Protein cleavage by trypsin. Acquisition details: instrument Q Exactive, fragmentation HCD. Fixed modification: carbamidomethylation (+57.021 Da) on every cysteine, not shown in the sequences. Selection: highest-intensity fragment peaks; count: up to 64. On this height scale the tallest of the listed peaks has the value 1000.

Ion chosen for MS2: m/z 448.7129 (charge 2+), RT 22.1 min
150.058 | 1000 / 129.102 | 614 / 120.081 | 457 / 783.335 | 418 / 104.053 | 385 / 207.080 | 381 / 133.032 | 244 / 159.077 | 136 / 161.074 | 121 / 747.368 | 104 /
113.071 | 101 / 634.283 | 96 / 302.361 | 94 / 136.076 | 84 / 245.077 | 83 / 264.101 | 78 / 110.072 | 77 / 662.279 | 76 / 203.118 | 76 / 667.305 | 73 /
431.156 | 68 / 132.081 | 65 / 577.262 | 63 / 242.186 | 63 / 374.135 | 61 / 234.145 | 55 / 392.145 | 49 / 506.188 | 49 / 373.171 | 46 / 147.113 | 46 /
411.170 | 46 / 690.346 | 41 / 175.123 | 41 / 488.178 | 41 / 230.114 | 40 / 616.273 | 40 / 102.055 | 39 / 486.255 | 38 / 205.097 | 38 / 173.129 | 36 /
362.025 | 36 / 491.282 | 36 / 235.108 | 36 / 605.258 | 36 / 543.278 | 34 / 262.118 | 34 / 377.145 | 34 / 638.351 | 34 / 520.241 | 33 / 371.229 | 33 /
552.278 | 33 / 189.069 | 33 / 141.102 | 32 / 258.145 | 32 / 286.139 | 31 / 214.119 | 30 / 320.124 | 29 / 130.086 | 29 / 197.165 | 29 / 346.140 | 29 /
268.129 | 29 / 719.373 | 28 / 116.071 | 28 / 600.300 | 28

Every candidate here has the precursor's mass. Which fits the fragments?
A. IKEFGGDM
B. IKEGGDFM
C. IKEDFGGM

Choose C, IKEDFGGM.

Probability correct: 99%
Fragment ions: 102.06 is E immonium, 104.05 is M immonium, 120.08 is F immonium, 150.06 is y1, 189.07 is y2-H2O, 205.10 is internal-FG, 207.08 is y2, 242.19 is b2, 245.08 is internal-ED, 258.15 is internal-KE, 262.12 is internal-FGG, 264.10 is y3, 320.12 is internal-DFG, 371.23 is b3, 373.17 is internal-KED, 374.14 is internal-EDF-H2O, 377.15 is internal-DFGG, 392.15 is internal-EDF, 411.17 is y4, 486.26 is b4, 520.24 is internal-KEDF, 690.35 is b6, 719.37 is a7, 747.37 is b7, 783.34 is y7